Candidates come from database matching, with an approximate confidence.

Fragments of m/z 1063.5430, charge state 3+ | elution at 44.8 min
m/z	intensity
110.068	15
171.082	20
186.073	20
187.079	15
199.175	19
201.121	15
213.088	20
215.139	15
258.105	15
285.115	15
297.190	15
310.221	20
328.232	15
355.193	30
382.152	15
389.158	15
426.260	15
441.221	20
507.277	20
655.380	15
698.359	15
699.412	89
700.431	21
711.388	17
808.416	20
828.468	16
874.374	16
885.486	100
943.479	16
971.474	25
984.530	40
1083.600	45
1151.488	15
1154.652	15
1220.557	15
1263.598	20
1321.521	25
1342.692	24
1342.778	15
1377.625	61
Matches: {"ILTVEDHYYEGGIGEAVSTAVVGEPGVTVAR": 0.90}
Formula: C141H222N36O48
Calculated monoisotopic mass: 3187.6037 Da
Share of listed intensity explained: 51%
Cleavages seen: 10 of 30
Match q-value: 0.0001
Order not shown by the fragments: I1-H7, Y9-E10, I13-T19, P25-R31
Ions assigned:
  699.412 y7
  828.468 y8 +E
  885.486 y9 +G
  984.530 y10 +V
  1083.600 y11 +V
  1154.652 y12 +A
  808.416 b7
  971.474 b8 +Y
  1263.598 b10 +YE
  1377.625 b12 +GG
  943.479 a8
  201.121 int(TV)
  215.139 int(LT)
  258.105 int(GEA)

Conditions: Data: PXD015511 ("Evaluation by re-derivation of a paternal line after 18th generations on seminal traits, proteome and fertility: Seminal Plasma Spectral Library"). The sample was obtained from Oryctolagus cuniculus. The study asks whether 18 generations of selection for daily weight gain in a paternal rabbit line changed semen traits, the seminal plasma and sperm proteome, and fertility, by comparing two groups re-derived from vitrified embryos. These runs form a spectral library: a pool of seminal plasma from both groups, split into gel slices and run in data-dependent mode to support later SWATH quantification. Experimental condition: strain: paternal line R; material: seminal plasma; extract: 1D SDS-PAGE gel slices, in-gel trypsin digest. Protease for the digest: trypsin. Mass spectrometer: TripleTOF 5600.